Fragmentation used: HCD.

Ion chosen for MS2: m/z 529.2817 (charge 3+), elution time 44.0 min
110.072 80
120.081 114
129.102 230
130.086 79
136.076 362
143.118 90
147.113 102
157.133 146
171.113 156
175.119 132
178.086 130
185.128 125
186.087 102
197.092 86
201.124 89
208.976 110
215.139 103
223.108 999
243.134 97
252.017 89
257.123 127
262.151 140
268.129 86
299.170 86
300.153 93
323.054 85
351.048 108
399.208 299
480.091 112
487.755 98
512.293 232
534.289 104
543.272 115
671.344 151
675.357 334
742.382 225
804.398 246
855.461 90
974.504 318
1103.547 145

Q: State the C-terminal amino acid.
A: R, arginine.

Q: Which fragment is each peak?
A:
110.07	imm. H
136.08	imm. Y
143.12	a2
157.13	AL-CO internal
171.11	b2
175.12	y1
185.13	AL internal
186.09	GQ internal
215.14	LE-CO internal
243.13	LE internal
257.12	GQA internal
262.15	y2
299.17	b3
300.15	LEG internal
399.21	y3
487.76	y8 2+
512.29	y4
543.27	y9-H2O 2+
675.36	y5
804.40	y6
974.50	y8
1103.55	y9

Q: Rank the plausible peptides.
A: LGQALEGLEYLHSR - near certain, 99%

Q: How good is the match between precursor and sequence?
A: We calculate m/z 529.2826, so the error is -1.7 ppm.

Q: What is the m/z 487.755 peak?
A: m/z 487.755 is identified as y8 2+, representing the last 8 residues (GLEYLHSR), charge 2+.

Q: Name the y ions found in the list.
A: y1, y2, y3, y4, y5, y6, y8 and y9.

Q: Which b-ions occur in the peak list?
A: b2 and b3.